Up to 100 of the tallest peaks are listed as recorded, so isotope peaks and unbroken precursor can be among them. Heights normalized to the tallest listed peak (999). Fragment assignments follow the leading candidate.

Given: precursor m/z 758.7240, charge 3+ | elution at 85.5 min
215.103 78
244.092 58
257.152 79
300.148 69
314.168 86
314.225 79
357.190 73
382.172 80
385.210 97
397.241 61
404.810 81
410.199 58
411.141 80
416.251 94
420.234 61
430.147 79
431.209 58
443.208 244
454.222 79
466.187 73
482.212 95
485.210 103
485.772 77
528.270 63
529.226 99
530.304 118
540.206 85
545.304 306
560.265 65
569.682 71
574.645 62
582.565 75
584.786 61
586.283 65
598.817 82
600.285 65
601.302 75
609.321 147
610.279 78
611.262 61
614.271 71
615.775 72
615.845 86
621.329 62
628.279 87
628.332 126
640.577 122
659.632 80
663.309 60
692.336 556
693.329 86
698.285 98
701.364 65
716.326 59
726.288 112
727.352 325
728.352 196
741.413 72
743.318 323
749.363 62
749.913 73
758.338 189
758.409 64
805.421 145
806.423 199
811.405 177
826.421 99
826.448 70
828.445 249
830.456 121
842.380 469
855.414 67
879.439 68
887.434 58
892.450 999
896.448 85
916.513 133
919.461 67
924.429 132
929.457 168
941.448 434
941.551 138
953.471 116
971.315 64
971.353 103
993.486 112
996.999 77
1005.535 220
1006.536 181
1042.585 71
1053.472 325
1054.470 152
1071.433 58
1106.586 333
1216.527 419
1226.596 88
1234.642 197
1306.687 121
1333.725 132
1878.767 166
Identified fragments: 545.30 [y4]; 692.34 [y5 +M(+15.99)]; 805.42 [y6 +L]; 892.45 [y7 +S]; 1005.54 [y8 +L]; 1106.59 [y9 +T]; 1234.64 [y10 +Q]; 1333.73 [y11 +V]; 215.10 [b2 +DV]; 314.17 [b3 +V]; 443.21 [b4 +E]; 614.27 [b6 +NG]; 743.32 [b7 +E]; 842.38 [b8 +V]; 941.45 [b9 +V]; 528.27 [y4-NH3]; 1042.59 [y9-CH4SO]; 609.32 [y10-NH3²⁺]; 726.29 [b7-NH3]; 924.43 [b9-NH3]; 586.28 [a6]; 385.21 [GEVV internal]; 1006.54 [y8 iso1]
Candidates: {"DVVENGEVVVQTLSLM(+15.99)EQLR": "99%"}
Mods: oxidation on M16; Molecular formula: C96H164N26O35S; Calculated mass: 2273.1573 Da; Bonds covered: 14 of 19; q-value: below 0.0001

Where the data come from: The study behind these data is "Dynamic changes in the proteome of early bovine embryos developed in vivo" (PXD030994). The sample material stems from Bos taurus. The sample: strain: Holstein (donor dams); material: pooled embryos; setting: developed in vivo; time: blastocyst. Protein cleavage by trypsin. Measurements were performed with timsTOF Pro as the instrument.